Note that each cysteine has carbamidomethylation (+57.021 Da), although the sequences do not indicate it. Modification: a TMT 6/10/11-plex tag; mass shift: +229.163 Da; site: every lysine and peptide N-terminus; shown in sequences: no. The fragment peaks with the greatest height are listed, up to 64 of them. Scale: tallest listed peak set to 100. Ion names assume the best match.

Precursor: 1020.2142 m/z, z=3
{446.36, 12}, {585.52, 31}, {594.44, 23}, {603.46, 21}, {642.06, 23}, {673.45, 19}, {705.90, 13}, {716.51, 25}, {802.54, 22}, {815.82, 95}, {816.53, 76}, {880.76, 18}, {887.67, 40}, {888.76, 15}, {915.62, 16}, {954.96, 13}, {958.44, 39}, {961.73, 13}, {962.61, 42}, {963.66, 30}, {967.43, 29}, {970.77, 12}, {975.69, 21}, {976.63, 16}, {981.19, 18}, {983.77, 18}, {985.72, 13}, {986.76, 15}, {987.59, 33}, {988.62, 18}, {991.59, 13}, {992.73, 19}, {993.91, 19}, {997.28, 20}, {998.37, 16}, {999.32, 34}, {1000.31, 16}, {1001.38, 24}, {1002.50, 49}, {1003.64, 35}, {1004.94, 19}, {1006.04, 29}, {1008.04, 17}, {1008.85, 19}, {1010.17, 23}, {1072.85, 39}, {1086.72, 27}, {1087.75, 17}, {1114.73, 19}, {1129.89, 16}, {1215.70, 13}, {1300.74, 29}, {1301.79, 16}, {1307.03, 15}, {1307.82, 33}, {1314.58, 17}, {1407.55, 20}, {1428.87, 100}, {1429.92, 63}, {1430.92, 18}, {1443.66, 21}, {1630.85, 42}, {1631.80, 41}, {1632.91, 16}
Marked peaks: 446.36: y4; 673.45: y6 or b4; 802.54: y7; 815.82: y14 2+; 887.67: b6; 888.76: b6 13C; 915.62: y8; 958.44: b7; 986.76: y9 or y17 2+; 1072.85: b17 2+; 1086.72: b8 or y19 2+; 1114.73: y10; 1300.74: b10; 1301.79: b10 13C; 1407.55: b23 2+; 1428.87: b11; 1429.92: b11 13C; 1630.85: y14; 1631.80: y14 13C
Rank 1: TLQTTIAQTLQPQYQQALEQVEAAR
Est. probability: 99%
Calculated mass: 3057.6298 Da; Precursor error: -2.9 ppm; Share of listed intensity explained: 39%; Bonds covered: 9 of 24; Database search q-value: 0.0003; Residues whose order the peaks leave open: T1-I6, Q8-L10, P12-Q15, Q16-A17, E19-V21, E22-A23, A24-R25

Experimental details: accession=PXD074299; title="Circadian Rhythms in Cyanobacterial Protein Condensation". Origin (species): Synechococcus elongatus PCC 7942 = FACHB-805. Proteolysis: trypsin. How were the spectra acquired? On Orbitrap Fusion Lumos, using CID. The fragment scans are low resolution (about ±0.5 m/z).